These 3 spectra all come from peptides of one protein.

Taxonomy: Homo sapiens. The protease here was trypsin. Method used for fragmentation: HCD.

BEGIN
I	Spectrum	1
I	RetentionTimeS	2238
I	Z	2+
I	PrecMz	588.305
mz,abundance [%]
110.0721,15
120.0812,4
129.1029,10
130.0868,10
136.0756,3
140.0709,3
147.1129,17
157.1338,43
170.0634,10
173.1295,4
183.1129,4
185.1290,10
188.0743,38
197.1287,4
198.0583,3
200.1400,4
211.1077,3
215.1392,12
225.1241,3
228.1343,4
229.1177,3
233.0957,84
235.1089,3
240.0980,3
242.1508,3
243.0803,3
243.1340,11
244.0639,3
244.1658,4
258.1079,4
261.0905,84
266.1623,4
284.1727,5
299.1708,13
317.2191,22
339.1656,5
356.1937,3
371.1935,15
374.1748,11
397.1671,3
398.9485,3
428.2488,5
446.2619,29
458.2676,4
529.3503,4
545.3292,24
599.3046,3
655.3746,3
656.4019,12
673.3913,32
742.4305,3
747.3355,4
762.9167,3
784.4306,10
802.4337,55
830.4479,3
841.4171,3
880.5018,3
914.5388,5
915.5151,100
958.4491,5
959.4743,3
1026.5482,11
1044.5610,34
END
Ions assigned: {"147.1129": "y1 +K", "317.2191": "y3 +GL", "446.2619": "y4 +E", "545.3292": "y5 +V", "673.3913": "y6 +Q", "802.4337": "y7 +Q[+0.9840]", "915.5151": "y8 +L", "458.2676": "y8++", "1044.5610": "y9 +E", "261.0905": "b2 +ME", "374.1748": "b3 +L", "129.1029": "y1-H2O", "130.0868": "y1-NH3", "428.2488": "y4-H2O", "655.3746": "y6-H2O", "1026.5482": "y9-H2O", "243.0803": "b2-H2O", "233.0957": "a2", "200.1400": "int(QV-CO)", "211.1077": "int(VE-H2O)", "215.1392": "int(EL-CO)", "225.1241": "int(EL-H2O)", "228.1343": "int(QV)", "229.1177": "int(VE)", "243.1340": "int(EL)", "258.1079": "int(Q[+0.9840]Q)", "371.1935": "int(LQ[+0.9840]Q)"}
Proposed sequence: MELQ[+0.9840]QVEGLK
Reliability: secure
Competing matches: -

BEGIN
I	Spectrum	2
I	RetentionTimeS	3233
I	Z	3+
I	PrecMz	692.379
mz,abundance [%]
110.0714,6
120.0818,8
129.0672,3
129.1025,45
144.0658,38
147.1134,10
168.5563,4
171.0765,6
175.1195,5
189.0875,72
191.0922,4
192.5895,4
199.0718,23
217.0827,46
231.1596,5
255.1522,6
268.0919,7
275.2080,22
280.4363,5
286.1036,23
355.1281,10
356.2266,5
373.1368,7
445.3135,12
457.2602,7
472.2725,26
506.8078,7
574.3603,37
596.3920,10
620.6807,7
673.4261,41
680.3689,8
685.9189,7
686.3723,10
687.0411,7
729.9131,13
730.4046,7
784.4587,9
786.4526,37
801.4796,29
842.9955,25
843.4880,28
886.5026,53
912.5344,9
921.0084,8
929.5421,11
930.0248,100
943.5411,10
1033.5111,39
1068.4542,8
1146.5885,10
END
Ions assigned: {"147.1134": "y1 +K", "275.2080": "y2 +K", "445.3135": "y4 +GL", "574.3603": "y5 +E", "673.4261": "y6 +V", "801.4796": "y7 +Q", "929.5421": "y8 +Q", "729.9131": "y12++", "786.4526": "y13++ +L", "842.9955": "y14++ +L", "886.5026": "y15++ +S", "930.0248": "y16++ +S", "217.0827": "b2 +DT", "1033.5111": "b9", "1146.5885": "b10 +L", "129.1025": "y1-H2O", "784.4587": "y7-NH3", "921.0084": "y16-H2O++", "199.0718": "b2-H2O", "286.1036": "b3-H2O", "373.1368": "b4-H2O", "189.0875": "a2", "686.3723": "precursor-H2O+++"}
Proposed sequence: DTSSLLRMELQQVEGLKK
Reliability: secure
Competing matches: -

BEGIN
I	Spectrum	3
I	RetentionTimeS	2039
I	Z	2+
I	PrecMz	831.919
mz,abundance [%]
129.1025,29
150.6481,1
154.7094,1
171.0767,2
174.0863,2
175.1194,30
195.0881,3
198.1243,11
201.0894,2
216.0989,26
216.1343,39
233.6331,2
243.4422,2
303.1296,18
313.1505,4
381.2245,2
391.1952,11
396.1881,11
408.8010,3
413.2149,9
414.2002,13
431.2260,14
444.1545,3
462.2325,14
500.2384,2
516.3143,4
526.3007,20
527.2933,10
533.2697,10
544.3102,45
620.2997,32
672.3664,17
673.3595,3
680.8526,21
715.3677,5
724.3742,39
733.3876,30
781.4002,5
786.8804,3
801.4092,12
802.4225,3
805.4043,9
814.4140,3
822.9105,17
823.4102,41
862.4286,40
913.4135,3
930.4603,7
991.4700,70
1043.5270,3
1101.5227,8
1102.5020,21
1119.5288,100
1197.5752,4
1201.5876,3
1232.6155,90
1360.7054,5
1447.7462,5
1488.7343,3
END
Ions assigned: {"175.1194": "y1 +R", "391.1952": "y3 +TD", "462.2325": "y4 +A", "533.2697": "y5 +A", "620.2997": "y6 +S", "733.3876": "y7 +L", "862.4286": "y8 +E", "991.4700": "y9 +E", "1119.5288": "y10 +Q", "1232.6155": "y11 +L", "1360.7054": "y12 +K", "680.8526": "y12++", "1447.7462": "y13 +S", "724.3742": "y13++", "781.4002": "y14++ +N", "216.0989": "b2 +TN", "303.1296": "b3 +S", "431.2260": "b4 +K", "544.3102": "b5 +L", "672.3664": "b6 +Q", "801.4092": "b7 +E", "930.4603": "b8 +E", "1043.5270": "b9 +L", "1488.7343": "b14", "715.3677": "y7-H2O", "1101.5227": "y10-H2O", "1102.5020": "y10-NH3", "413.2149": "b4-H2O", "414.2002": "b4-NH3", "526.3007": "b5-H2O", "913.4135": "b8-NH3", "516.3143": "a5", "822.9105": "precursor-H2O++", "823.4102": "precursor-NH3++", "198.1243": "int(SK-H2O)", "216.1343": "int(SK)", "500.2384": "int(LQEE)"}
Proposed sequence: TNSKLQEELSAATDR
Reliability: secure
Competing matches: -

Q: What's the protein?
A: RUN and FYVE domain-containing protein 1 (RUFY1, Q96T51).

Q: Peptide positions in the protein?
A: TNSKLQEELSAATDR (335-349), DTSSLLRMELQQVEGLKK (570-587), MELQQVEGLK (577-586).

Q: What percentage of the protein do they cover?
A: Of 708 residues, they cover 33 (5%).